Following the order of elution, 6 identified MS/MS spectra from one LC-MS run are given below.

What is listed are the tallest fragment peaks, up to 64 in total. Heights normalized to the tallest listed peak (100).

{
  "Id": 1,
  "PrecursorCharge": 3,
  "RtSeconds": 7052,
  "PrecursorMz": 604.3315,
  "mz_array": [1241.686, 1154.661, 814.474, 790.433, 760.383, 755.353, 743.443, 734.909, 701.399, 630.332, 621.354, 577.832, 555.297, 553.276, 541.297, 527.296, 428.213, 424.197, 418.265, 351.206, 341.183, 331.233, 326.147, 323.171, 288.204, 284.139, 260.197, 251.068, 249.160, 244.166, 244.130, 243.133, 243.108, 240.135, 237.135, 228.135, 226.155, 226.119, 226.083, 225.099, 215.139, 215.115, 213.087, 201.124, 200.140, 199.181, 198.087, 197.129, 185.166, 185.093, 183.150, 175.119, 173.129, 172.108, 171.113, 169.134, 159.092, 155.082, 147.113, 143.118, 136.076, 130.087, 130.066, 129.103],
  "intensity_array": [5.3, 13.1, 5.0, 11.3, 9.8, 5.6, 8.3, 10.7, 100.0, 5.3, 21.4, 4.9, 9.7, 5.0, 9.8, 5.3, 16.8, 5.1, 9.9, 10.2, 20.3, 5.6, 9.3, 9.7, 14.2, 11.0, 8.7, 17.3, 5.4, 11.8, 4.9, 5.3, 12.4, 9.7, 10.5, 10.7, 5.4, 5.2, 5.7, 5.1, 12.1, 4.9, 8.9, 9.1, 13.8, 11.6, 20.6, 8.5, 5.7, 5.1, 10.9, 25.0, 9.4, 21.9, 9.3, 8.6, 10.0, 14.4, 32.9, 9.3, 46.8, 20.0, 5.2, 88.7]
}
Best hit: GR[Deamidated]QNISPDKIPWSALK (0.90); or GRQ[Deamidated]NISPDKIPWSALK (0.10)
Backbone bonds with an ion: 10 of 15; Measured neutral mass: 1809.973 Da; Order not fixed by the main ion series: G1-R2, N4-I5, P7-K9, P11-W12
Peak identities under the best match:
- y1-H2O, 129.10
- y1-NH3, 130.09
- y1, 147.11
- immonium W, 159.09
- b2-NH3, 198.09
- y4-NH3 2+, 201.12
- b2, 215.12
- y2, 260.20
- b3-NH3, 326.15
- y3, 331.23
- internal PDK, 341.18
- y6 2+, 351.21
- y4, 418.27
- internal SPDK, 428.21
- b5-NH3, 553.28
- y10 2+, 577.83
- y11 2+, 621.35
- y6, 701.40
- y13 2+, 734.91
- y14-NH3 2+, 790.43
- y7, 814.47
- y10, 1154.66
- y11, 1241.69

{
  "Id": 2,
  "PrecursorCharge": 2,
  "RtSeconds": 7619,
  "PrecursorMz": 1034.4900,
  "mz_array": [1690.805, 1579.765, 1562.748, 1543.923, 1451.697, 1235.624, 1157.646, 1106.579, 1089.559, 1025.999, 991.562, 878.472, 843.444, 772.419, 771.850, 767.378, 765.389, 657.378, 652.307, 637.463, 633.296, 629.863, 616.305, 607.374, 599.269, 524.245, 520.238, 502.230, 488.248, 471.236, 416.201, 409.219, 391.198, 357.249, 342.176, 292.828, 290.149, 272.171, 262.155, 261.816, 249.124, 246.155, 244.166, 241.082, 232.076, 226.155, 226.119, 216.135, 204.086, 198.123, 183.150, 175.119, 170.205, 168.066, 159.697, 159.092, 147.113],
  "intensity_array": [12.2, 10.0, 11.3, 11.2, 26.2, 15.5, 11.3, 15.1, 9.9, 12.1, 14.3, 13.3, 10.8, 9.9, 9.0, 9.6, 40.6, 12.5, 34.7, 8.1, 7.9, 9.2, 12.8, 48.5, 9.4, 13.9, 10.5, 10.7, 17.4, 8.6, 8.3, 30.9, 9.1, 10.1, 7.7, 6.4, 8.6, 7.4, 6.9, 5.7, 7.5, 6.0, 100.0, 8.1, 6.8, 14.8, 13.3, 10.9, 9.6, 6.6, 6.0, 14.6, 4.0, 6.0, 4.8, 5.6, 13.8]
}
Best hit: GSSKQQSEEDLLLQDFSR picked at isotope +1 (0.90)
Backbone bonds with an ion: 12 of 17; Measured neutral mass: 2066.965 Da (M+1 peak); Order not fixed by the main ion series: G1-Q5, S7-E8
Peak identities:
- y1, 175.12
- internal SK-H2O, 198.12
- internal SK, 216.14
- y2, 262.16
- b4-H2O, 342.18
- y3, 409.22
- b5, 488.25
- y4, 524.25
- b6-NH3, 599.27
- b6, 616.31
- y5, 652.31
- y6, 765.39
- y7, 878.47
- y8, 991.56
- y9-NH3, 1089.56
- y9, 1106.58
- y10, 1235.62
- y12, 1451.70
- y13-NH3, 1562.75
- y13, 1579.77
- y14-NH3, 1690.81

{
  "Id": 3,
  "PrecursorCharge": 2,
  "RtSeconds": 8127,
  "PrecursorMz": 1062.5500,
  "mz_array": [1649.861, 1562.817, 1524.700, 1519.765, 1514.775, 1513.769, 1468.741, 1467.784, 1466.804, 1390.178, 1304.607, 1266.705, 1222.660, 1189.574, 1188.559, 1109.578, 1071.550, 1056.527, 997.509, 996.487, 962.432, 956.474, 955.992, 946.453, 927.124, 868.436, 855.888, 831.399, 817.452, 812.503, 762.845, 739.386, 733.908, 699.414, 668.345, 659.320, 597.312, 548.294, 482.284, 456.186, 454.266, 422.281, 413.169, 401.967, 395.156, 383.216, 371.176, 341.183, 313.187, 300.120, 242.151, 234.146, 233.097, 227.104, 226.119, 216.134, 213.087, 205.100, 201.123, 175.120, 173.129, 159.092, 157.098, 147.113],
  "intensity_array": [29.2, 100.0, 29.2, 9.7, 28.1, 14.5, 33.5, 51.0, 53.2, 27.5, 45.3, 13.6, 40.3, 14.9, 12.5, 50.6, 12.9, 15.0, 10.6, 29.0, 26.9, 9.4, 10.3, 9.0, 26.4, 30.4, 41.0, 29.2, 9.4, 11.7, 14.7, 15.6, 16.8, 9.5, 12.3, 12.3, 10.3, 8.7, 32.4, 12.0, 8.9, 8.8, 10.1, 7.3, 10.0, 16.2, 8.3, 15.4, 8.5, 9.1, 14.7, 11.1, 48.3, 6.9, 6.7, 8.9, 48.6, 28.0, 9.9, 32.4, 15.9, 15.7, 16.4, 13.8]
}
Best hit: TMIQSPSGVILQEAADVHAR picked at isotope +1 (0.85)
Backbone bonds with an ion: 13 of 19; Measured neutral mass: 2123.085 Da (M+1 peak); Order not fixed by the main ion series: T1-M2, I3-Q4, P6-V9, H18-A19
Peak identities:
- y1, 175.12
- a2, 205.10
- b2, 233.10
- internal PSGV, 341.18
- y3, 383.22
- internal PSGVI, 454.27
- y4, 482.28
- y5, 597.31
- y6, 668.35
- y7, 739.39
- y8, 868.44
- y9, 996.49
- b10-NH3, 997.51
- y10, 1109.58
- y11, 1222.66
- y15, 1562.82
- y16, 1649.86

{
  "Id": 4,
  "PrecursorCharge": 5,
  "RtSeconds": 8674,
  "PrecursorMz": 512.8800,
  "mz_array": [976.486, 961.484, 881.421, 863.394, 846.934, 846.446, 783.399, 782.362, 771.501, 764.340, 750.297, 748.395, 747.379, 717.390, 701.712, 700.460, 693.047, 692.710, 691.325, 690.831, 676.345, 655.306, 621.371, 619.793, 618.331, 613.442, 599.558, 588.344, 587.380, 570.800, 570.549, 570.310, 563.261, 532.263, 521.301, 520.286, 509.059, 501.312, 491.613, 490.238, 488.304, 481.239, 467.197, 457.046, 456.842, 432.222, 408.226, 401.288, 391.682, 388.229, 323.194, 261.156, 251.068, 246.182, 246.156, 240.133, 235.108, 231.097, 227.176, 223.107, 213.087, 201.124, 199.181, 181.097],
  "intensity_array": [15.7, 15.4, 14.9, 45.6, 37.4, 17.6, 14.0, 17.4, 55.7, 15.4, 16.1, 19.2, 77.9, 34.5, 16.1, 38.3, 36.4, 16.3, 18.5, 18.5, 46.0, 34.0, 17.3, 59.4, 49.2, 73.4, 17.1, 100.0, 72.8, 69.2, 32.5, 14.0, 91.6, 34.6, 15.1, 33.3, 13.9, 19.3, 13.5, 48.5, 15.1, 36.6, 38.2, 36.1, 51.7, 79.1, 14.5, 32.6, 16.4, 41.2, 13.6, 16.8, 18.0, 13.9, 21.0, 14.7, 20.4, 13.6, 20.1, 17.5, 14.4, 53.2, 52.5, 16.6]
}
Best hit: NGLSLAALKKALAAGGYDVEKNNSR (0.90)
Backbone bonds with an ion: 10 of 24; Measured neutral mass: 2559.364 Da; Order not fixed by the main ion series: N1-L5, A6-K9, K10-L12, G15-Y17, N22-R25
Peak identities:
- y8 2+, 481.24
- y4, 490.24
- y5, 618.33
- y11 2+, 619.79
- y12 2+, 655.31
- y13 2+, 690.83
- y20 3+, 692.71
- y20 3+ M+1, 693.05
- y6, 747.38
- y7, 846.45
- y16 2+, 846.93
- y8, 961.48

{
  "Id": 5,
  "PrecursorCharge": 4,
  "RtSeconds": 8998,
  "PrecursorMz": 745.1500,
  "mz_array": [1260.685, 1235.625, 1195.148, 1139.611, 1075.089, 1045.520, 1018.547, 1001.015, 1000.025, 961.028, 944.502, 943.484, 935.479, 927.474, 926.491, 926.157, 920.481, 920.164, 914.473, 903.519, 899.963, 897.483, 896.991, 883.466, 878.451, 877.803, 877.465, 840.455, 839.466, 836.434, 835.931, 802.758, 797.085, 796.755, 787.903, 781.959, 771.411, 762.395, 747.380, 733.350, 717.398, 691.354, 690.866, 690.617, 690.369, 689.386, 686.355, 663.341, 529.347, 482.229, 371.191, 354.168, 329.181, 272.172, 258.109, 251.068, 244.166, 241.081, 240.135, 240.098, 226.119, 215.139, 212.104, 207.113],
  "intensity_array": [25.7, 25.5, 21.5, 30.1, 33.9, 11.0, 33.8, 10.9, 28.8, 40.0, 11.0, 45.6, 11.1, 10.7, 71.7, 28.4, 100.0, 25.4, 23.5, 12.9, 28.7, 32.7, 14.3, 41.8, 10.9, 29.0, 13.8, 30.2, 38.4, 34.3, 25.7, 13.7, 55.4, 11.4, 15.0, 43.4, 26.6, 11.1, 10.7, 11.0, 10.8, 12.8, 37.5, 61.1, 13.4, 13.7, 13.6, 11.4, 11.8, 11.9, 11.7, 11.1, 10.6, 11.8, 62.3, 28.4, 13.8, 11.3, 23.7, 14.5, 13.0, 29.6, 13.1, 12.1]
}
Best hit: SIQEIQELDKDDESLRKYKEALLGR picked at isotope +1 (0.90)
Backbone bonds with an ion: 12 of 24; Measured neutral mass: 2976.571 Da (M+1 peak); Order not fixed by the main ion series: S1-I2, E13-E20, A21-R25
Peak identities:
- b3, 329.18
- internal IQE, 371.19
- y5, 529.35
- y13 2+, 781.96
- y20 3+, 802.76
- y14 2+, 839.47
- y21 3+, 840.46
- y22 3+, 883.47
- y15 2+, 896.99
- y23 3+, 926.16
- y23 3+ M+1, 926.49
- y16 2+, 961.03
- y17 2+, 1018.55
- y18 2+, 1075.09
- y19 2+, 1139.61

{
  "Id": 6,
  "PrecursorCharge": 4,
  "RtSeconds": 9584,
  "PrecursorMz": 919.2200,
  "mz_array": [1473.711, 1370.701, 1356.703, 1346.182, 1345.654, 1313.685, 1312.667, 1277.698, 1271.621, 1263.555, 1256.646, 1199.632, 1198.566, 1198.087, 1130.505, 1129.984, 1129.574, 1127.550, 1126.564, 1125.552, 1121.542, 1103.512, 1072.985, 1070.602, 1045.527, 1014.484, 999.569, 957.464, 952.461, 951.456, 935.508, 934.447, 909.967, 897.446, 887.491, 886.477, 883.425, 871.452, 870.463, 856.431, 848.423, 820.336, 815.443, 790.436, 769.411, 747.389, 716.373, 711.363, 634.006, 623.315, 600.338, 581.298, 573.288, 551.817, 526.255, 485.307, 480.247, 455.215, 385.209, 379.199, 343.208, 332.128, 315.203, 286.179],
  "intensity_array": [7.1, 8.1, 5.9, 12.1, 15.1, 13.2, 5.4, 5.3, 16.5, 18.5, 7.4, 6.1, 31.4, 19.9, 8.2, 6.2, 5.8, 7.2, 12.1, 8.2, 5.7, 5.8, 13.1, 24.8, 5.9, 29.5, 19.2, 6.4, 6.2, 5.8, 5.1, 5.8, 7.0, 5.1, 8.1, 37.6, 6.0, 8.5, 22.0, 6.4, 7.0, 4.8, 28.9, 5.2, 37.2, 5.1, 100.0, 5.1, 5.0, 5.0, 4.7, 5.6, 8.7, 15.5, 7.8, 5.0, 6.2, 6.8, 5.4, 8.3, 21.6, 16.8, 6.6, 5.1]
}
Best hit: [Acetyl]-PVVFTHLLTADHGPPRLSYC[Carbamidomethyl]GGGEALAVPFEPAR (0.90)
Backbone bonds with an ion: 10 of 33; Measured neutral mass: 3672.851 Da; Order not fixed by the main ion series: P1-C20, P29-E31, P32-R34
Peak identities:
- y3, 343.21
- internal EALA, 385.21
- y6, 716.37
- y7, 815.44
- y8, 886.48
- y9, 999.57
- y10, 1070.60
- y11, 1199.63
- y12, 1256.65
- y13, 1313.69
- y14, 1370.70

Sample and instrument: Sample: Homo sapiens. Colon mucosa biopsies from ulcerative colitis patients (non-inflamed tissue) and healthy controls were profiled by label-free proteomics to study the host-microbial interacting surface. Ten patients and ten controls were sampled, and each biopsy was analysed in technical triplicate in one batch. Conditions of this sample: material: colon mucosa biopsy (sigmoid); clinical group: ulcerative colitis (non-inflamed tissue); method: nanoLC C18, Q Exactive Plus, positive DDA, label-free. Cleaved with trypsin. The fragments were produced by HCD.